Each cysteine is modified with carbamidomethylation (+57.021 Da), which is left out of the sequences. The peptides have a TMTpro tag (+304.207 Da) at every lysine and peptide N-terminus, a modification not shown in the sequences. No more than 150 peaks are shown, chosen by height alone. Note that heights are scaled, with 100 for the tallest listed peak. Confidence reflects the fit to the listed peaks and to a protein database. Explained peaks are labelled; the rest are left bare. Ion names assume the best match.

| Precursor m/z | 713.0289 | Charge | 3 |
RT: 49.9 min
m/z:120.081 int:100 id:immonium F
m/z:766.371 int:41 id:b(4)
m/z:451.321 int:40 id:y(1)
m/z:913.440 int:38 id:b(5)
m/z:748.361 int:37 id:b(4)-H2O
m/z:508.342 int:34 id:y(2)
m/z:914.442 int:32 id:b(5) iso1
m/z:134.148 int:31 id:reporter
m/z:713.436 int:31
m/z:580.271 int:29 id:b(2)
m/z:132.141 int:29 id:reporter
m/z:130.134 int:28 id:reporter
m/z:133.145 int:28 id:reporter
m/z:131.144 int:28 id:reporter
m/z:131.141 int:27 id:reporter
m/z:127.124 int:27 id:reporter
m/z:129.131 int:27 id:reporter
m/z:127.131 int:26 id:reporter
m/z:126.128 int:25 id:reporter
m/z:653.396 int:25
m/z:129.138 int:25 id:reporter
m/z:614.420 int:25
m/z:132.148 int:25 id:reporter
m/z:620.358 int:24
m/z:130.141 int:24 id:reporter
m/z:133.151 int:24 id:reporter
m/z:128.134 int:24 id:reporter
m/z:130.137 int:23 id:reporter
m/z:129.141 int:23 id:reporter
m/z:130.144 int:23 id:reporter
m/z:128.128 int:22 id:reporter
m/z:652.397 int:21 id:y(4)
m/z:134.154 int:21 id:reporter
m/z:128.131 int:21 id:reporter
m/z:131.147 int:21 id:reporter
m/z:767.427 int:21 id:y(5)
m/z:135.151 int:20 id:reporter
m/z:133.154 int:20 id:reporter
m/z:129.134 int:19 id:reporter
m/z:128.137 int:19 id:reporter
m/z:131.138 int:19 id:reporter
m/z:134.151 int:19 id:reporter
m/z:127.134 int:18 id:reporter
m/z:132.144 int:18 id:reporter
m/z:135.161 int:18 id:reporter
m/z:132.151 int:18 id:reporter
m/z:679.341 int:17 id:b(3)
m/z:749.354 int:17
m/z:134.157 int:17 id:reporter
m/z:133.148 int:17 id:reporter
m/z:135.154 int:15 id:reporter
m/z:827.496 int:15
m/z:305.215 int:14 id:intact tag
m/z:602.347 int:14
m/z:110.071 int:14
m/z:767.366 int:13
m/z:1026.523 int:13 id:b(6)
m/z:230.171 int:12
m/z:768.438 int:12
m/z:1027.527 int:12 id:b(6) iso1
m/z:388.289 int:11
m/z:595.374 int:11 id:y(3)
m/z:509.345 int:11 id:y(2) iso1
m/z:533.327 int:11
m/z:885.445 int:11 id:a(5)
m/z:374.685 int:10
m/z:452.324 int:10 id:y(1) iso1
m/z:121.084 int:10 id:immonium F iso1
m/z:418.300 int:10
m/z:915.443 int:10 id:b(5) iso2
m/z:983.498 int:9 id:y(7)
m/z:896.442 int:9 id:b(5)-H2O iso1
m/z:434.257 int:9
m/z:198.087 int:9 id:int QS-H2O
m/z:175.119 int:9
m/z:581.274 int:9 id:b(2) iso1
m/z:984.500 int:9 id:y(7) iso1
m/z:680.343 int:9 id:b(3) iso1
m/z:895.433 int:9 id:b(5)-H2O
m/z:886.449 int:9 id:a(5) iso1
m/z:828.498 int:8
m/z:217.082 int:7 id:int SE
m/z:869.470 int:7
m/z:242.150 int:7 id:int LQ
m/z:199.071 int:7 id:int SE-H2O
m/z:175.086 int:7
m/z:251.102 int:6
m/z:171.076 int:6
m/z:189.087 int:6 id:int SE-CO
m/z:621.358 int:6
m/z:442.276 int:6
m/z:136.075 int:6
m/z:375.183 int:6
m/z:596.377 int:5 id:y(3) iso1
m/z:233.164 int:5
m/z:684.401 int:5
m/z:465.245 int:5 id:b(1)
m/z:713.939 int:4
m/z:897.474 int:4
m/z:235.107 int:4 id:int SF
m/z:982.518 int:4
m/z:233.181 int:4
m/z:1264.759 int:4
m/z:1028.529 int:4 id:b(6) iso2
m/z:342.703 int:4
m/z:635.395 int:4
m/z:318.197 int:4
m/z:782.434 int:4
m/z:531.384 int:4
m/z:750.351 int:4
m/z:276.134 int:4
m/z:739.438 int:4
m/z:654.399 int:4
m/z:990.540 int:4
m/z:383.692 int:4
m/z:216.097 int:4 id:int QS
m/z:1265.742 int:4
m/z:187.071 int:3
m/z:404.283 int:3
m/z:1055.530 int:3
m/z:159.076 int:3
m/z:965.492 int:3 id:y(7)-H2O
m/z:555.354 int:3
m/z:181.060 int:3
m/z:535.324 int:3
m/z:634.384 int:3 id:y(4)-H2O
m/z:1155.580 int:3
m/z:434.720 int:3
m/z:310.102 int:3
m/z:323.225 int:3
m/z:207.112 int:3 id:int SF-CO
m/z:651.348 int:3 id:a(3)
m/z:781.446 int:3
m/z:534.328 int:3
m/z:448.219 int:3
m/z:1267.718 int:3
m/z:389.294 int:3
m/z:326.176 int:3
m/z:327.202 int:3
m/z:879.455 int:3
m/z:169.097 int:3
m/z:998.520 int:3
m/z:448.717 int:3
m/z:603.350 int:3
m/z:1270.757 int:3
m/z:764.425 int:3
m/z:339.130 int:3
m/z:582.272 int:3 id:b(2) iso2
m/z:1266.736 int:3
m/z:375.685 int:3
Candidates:
1. CDVSFLQSEDGSGK [0.99]
Formula: C78[13C]14H147N19[15N]4O32S
Theoretical neutral mass: 2136.0654 Da
Mass error: -0.3 ppm
Share of listed intensity explained: 75%
Bonds covered: 12 of 13
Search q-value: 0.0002
Source protein: Hexokinase-2 (HK2, P52789)
Position in protein: 886-899
Neutral mass: 2136.065 Da
Stretches of unproven order: S8-E9

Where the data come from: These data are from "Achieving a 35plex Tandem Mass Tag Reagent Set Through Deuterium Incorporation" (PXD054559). The sample analysed here came from Homo sapiens. Conditions of this sample: material: cells. Digestion was done with trypsin. Fragmentation method: HCD.